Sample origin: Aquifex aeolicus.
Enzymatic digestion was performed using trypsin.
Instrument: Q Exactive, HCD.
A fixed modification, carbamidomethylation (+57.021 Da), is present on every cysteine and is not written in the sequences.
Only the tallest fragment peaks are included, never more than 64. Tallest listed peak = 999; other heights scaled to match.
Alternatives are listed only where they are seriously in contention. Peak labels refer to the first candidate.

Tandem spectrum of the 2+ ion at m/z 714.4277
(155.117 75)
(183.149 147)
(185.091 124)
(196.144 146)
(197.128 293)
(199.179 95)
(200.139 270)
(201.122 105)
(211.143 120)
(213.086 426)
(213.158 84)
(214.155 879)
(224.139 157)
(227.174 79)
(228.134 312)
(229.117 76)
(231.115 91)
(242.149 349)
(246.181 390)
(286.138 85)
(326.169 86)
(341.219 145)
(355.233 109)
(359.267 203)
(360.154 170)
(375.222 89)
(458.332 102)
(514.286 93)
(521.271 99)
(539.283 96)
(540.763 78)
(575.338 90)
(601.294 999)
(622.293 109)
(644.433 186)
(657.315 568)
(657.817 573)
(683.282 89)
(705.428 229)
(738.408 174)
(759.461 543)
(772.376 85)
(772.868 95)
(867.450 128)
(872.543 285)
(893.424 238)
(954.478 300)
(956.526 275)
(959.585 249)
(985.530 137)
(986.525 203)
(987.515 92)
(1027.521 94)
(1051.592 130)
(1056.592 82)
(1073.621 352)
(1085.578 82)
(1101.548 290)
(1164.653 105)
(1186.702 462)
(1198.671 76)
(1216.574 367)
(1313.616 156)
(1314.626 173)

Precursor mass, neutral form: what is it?
Mass (neutral) 1426.841 Da, computed as (m/z − 1.00728) × 2.

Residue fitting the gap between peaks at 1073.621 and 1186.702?
Taking the difference yields 113.081, in agreement with leucine or isoleucine (L/I), residue mass 113.084.

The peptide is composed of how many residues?
Residues: 13.

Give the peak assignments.
246.181 = y2 +VK | 359.267 = y3 +L | 458.332 = y4 +V | 644.433 = y6 +SV | 759.461 = y7 +D | 872.543 = y8 +L | 959.585 = y9 +S | 1073.621 = y10 +N | 1186.702 = y11 +L | 242.149 = b2 +QI | 355.233 = b3 +L | 1056.592 = y10-NH3 | 224.139 = b2-H2O | 539.283 = b5-NH3 | 1164.653 = b11-H2O | 214.155 = a2 | 341.219 = internal ILN

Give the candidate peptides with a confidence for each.
QILNSLDSVVLVK, very strong, 99%
Likely also present: IPDFSEYTVEVK/2 at m/z 713.86, with 211.143 = b2 | 326.169 = b3 | 375.222 = y3 | 575.338 = y5 | 867.450 = y7 | 954.478 = y8 | 1101.548 = y9 | 1216.574 = y10 | 1313.616 = y11